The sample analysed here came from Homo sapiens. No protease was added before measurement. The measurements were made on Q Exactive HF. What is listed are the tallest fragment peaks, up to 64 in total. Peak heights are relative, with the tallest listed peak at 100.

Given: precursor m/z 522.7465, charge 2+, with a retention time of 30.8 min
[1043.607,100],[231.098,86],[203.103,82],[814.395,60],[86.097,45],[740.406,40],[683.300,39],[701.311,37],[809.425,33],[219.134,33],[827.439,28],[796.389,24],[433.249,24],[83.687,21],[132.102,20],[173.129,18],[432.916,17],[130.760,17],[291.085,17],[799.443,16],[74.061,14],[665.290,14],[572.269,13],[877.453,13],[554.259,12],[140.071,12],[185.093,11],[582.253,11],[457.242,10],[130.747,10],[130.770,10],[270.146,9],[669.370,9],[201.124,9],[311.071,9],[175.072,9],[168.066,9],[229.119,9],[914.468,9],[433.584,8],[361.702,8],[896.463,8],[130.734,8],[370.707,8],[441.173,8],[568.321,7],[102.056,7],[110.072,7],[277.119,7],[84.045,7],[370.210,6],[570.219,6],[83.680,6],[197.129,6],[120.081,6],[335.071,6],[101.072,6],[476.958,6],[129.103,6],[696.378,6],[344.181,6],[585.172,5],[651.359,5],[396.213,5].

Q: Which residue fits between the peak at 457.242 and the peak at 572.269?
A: The two peaks differ by 115.027; this matches aspartate (D), residue mass 115.027.

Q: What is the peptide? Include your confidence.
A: TEIEDSHTL (99%)

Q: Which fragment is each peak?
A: 132.10 y1; 370.21 y3; 457.24 y4; 572.27 y5; 701.31 y6; 814.40 y7; 231.10 b2; 344.18 b3; 554.26 y5-H2O; 683.30 y6-H2O; 796.39 y7-H2O; 74.06 a1; 203.10 a2; 441.17 internal DSHT; 84.05 imm E-H2O; 86.10 imm L/I; 102.06 imm E; 110.07 imm H

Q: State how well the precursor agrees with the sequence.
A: m/z calculated: 522.7458. Resulting error: +1.3 ppm.